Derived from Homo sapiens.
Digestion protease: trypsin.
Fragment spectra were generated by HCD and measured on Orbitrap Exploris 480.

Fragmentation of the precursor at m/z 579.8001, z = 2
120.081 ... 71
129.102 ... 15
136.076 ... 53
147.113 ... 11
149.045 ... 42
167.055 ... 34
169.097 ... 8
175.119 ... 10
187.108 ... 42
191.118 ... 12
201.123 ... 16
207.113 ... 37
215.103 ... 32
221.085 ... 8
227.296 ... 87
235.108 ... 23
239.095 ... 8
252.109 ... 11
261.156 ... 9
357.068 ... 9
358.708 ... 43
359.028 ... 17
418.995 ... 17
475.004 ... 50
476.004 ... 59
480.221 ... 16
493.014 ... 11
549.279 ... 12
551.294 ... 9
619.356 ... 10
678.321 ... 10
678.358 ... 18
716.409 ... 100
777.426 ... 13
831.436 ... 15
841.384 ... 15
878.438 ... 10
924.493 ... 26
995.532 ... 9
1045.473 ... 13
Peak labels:
mz,ion
120.081,imm(F)
129.102,y1-H2O
136.076,imm(Y)
147.113,y1
207.113,a2
235.108,b2
261.156,y2
678.358,y5
777.426,y6
924.493,y7
995.532,y8
Proposed sequence: YAFVNW[Trp->Kynurenin]INK (70%)